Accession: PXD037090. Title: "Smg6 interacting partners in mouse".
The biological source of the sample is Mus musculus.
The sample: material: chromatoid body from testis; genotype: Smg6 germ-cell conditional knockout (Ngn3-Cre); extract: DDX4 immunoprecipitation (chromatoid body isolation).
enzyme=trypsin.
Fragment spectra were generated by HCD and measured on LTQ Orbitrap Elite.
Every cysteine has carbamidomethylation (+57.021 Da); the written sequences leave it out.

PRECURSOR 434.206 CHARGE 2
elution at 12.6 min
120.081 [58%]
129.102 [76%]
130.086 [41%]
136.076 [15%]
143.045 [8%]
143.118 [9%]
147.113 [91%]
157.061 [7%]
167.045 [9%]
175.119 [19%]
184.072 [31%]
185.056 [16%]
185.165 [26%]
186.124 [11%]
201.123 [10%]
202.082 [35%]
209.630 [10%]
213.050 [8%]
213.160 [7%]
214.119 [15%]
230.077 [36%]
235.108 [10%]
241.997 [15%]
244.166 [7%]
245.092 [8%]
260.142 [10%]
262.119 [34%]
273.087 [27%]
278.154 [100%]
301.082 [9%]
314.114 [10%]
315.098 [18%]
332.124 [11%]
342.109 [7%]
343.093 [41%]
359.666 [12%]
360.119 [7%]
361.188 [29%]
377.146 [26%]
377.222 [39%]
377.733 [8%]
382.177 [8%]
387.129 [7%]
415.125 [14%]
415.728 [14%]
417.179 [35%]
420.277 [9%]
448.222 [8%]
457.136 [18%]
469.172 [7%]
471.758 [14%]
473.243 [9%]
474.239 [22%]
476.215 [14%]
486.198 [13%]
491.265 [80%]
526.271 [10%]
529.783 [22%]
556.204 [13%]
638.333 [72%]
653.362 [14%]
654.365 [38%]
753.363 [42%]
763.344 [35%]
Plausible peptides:
* NDFNVMK (confident)
Modifications: none
Elemental formula: C37H58N10O12S
Calculated monoisotopic mass: 866.3956 Da
Explained intensity: 57%
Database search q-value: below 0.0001
Protein match: Piwi-like protein 1 (Piwil1, Q9JMB7)
Protein positions: 399-405
Peak assignments:
120.081  immonium F
129.102  y1-H2O
130.086  y1-NH3
147.113  y1
186.124  internal-NV-CO
202.082  a2
213.050  b2-NH3
214.119  internal-NV
230.077  b2
260.142  y2-H2O
262.119  internal-FN
278.154  y2
360.119  b3-NH3
361.188  internal-FNV
377.146  b3
377.222  y3
474.239  y4-NH3
476.215  internal-DFNV
491.265  y4
638.333  y5
753.363  y6